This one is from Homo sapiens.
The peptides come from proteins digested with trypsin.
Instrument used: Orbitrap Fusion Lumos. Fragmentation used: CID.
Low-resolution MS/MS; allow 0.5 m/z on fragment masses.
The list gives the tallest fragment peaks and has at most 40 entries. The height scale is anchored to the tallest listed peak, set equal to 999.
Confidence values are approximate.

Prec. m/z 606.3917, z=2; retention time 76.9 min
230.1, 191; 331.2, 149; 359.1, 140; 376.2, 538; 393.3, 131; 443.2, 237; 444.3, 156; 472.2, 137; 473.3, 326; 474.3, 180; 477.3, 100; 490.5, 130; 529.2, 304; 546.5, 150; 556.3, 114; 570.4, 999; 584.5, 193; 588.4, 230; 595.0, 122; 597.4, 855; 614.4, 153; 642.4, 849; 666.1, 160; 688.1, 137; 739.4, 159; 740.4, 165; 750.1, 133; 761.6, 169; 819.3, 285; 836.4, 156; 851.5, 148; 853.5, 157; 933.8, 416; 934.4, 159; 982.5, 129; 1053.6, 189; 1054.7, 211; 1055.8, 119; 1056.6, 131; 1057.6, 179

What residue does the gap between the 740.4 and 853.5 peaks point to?
The residue matching the gap of 113.1 is leucine or isoleucine (L/I), residue mass 113.1.

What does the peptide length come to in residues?
Its length is 7 residues.

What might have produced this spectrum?
[TMT6plex]-ELGLPPK[TMT6plex] [99%]

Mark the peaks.
331.2 a1 | 359.1 b1 | 376.2 y1 | 472.2 b2 | 473.3 y2 | 529.2 b3 | 570.4 y3 | 597.4 precursor-H2O++ | 614.4 a4 | 642.4 b4 | 739.4 b5 | 740.4 y5 | 836.4 b6 | 853.5 y6

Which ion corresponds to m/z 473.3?
The peak at m/z 473.3 comes from y2, that is, the last 2 residues (PK), charge 1+.